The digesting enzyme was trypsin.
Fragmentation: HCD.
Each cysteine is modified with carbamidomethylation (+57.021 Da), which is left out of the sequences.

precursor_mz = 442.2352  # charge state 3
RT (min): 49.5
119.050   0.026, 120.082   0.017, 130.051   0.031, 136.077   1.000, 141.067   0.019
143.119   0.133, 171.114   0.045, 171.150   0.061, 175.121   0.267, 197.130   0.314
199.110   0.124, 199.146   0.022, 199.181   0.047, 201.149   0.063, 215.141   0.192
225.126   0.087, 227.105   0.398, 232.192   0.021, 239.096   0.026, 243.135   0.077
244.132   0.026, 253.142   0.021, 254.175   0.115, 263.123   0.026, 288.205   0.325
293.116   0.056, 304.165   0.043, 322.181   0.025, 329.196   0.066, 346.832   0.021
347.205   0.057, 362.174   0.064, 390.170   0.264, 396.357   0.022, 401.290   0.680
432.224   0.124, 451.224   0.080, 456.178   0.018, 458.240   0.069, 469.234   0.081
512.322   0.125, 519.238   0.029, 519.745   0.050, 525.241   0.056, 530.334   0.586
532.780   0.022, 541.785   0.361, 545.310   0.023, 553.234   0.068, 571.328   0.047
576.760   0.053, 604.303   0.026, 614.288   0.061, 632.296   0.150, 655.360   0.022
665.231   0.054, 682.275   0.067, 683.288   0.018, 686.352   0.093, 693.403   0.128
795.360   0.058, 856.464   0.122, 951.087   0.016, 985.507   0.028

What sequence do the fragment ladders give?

The 3+ precursor ion, m/z 442.2352, has neutral mass 1323.684 Da.

y-ion ladder, read starting at the C-terminus, from H2O plus a proton (19.018):
y1 175.121: +156.103 = R
y2 288.205: +113.084 = L/I
y3 401.290: +113.085 = L/I
y4 530.334: +129.044 = E
y5 693.403: +163.069 = Y
y6 856.464: +163.061 = Y
y7 985.507: +129.043 = E
Last y -> MH+ (whole peptide): 339.18 = a gap that this step does not resolve

Reading the b ions from the N-terminus, with a proton (1.007) as the start:
b2 243.135: +242.128 = possibly E + L/I, or K + N
b4 469.234: +226.099 = possibly E + P
b5 632.296: +163.062 = Y
b6 795.360: +163.064 = Y

b 243.135 plus y 985.507 differs from the neutral mass plus two protons by 97.06 = P

These singly charged ions give only part of the sequence: [242.128 Da]PEYYELLR. L stands for leucine or isoleucine, which have the same mass.

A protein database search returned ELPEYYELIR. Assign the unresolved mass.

- EL: calculated 242.127, observed 242.128
Whole peptide: calculated 1323.671 Da, measured 1323.684.

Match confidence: 99%
Peak annotations: immonium Y = 136.077, y1 = 175.121, internal PE-CO = 199.110, y3++ = 201.149, a2 = 215.141, b2-H2O = 225.126, internal PE = 227.105, b2 = 243.135, y2 = 288.205, internal EY = 293.116, b3-H2O = 322.181, y5++ = 347.205, internal PEY = 390.170, y3 = 401.290, b4-H2O = 451.224, internal EYY = 456.178, b4 = 469.234, y4-H2O = 512.322, y4 = 530.334, y8-H2O++ = 532.780, y8++ = 541.785, internal PEYY = 553.234, a5 = 604.303, b5-H2O = 614.288, b5 = 632.296, internal PEYYE = 682.275, y5 = 693.403, b6 = 795.360, y6 = 856.464, y7 = 985.507